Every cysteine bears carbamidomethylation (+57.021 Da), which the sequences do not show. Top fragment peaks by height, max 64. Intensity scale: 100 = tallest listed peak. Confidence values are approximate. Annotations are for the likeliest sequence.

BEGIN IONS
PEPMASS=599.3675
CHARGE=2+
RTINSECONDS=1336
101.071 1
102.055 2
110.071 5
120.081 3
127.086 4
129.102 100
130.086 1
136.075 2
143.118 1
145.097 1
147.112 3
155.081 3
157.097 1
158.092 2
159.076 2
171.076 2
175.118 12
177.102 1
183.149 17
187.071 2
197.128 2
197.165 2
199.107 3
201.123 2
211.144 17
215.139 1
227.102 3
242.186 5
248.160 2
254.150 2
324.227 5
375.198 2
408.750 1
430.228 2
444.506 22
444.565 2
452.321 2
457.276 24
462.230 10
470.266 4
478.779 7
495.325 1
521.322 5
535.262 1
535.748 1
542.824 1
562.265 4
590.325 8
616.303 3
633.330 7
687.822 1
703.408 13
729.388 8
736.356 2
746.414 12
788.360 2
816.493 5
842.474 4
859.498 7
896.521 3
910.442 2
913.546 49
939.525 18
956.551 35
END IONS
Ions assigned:
m/z 175.118: y1
m/z 375.198: y3
m/z 462.230: y4
m/z 590.325: y5
m/z 703.408: y6
m/z 816.493: y7
m/z 408.750: y7++
m/z 913.546: y8
m/z 457.276: y8++
m/z 521.322: y9++
m/z 157.097: b1
m/z 495.325: b4
m/z 158.092: y1-NH3
m/z 896.521: y8-NH3
m/z 129.102: a1
m/z 159.076: int SA
m/z 183.149: int PL-CO
m/z 211.144: int PL
m/z 242.186: int LK
m/z 324.227: int PLL
m/z 452.321: int KPLL
m/z 102.055: imm E
Best candidate: (carb)-IKPLLKSAER (confidence 99%)
PTMs: carbamylation on the N-terminus
Calculated monoisotopic mass: 1196.7241 Da
Precursor error: -3.1 ppm
Intensity explained: 60%
Backbone bonds with an ion: 8 of 9
Protein: Myosin-7 (MYH7, P12883)
Residues whose order the peaks leave open: A8-E9

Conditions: The sample was obtained from Homo sapiens. Sample details: clinical group: histologically normal; time: adult; material: esophagus; extract: SDS-PAGE gel protein fractionation; method: gel fractionation, LTQ Orbitrap Velos; fraction: 24. The proteins had been digested by trypsin. Fragmentation used: HCD.